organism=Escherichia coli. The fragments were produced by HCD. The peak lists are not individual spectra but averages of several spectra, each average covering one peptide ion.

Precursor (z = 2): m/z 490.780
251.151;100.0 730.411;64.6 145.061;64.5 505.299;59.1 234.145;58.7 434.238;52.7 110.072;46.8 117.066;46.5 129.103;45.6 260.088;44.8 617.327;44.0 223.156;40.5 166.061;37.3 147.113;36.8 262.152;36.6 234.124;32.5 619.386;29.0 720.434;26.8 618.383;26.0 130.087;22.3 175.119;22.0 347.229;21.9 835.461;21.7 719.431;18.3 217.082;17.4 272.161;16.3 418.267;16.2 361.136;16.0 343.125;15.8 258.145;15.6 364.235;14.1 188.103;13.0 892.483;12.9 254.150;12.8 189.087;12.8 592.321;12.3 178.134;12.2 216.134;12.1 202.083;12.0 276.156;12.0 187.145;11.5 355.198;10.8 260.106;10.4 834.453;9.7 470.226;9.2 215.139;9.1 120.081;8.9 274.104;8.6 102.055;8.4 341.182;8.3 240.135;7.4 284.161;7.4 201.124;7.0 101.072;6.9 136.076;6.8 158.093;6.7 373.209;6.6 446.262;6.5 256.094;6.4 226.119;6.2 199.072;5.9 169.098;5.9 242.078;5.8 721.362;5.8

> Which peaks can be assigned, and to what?
- y1 +K, 147.113
- y2 +E, 276.156
- y4 +GL, 446.262
- y6 +GN, 617.327
- y7 +I, 730.411
- y8++ +H, 434.238
- b2 +LH, 251.151
- b3 +I, 364.235
- b6 +GNG, 592.321
- b8 +LE, 834.453
- y1-H2O, 129.103
- y1-NH3, 130.087
- y2-H2O, 258.145
- a2, 223.156
- E immonium, 102.055
- H immonium, 110.072

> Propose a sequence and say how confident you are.
LHIGNGLEK
How sure: near certain

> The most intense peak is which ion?
The signal at m/z 251.151 is annotated b2: the first 2 residues (LH), charge 1+.